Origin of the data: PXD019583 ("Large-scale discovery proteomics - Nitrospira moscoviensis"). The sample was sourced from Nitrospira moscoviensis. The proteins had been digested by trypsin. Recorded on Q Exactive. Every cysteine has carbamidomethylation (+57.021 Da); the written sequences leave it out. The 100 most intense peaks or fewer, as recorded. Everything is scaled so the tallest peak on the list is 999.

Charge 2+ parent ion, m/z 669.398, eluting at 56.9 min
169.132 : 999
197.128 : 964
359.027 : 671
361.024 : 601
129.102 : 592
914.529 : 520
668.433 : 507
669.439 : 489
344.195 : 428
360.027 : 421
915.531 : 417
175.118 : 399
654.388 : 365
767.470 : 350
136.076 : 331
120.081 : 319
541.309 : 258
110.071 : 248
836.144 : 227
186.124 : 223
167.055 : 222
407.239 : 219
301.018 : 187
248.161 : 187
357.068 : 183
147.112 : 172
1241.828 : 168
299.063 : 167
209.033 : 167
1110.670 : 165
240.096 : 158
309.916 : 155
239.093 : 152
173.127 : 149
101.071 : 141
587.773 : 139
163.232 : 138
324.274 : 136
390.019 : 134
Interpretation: AGVPVFIIGHVTK
Match confidence: 0.99
Mods: none
Molecular formula: C64H104N16O15
Theoretical neutral mass: 1336.7867 Da
Explained intensity: 35%
Cleavages seen: 7 of 12
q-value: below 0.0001
Stretches of unproven order: A1-V3, P4-V5, G9-V11
Matched peaks: 101.071 [a_2]; 110.071 [immonium H]; 120.081 [immonium F]; 129.102 [y_1-H2O]; 147.112 [y_1]; 248.161 [y_2]; 344.195 [int PVF]; 407.239 [int IGHV]; 541.309 [y_5]; 654.388 [y_6]; 767.470 [y_7]; 914.529 [y_8]; 915.531 [y_8+i]; 1110.670 [y_10]